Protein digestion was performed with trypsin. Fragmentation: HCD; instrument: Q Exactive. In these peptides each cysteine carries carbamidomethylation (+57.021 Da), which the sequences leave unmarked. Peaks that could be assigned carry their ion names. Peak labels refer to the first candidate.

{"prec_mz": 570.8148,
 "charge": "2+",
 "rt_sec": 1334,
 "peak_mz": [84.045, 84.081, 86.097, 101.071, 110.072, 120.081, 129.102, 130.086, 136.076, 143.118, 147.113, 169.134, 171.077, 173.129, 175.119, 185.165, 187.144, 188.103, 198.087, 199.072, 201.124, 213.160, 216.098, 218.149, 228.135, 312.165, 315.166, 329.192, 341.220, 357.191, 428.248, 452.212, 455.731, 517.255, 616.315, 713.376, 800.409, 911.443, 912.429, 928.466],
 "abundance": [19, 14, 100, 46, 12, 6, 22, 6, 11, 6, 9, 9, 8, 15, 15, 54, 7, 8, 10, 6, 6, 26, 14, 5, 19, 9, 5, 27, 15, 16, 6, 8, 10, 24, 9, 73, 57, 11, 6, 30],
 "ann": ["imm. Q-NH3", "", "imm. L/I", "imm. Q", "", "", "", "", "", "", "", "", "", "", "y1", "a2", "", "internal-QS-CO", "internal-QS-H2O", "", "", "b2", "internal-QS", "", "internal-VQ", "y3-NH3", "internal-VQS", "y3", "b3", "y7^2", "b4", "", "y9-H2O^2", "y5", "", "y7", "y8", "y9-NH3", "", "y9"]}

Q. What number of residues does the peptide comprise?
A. The peptide has 11 residues.

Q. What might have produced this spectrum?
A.
  IVQSPVGMPGR 99%

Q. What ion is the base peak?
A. m/z 86.097 represents imm. L/I, namely the immonium ion of leucine or isoleucine.

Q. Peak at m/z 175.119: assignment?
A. m/z 175.119: y1, the last residue (R), charge 1+.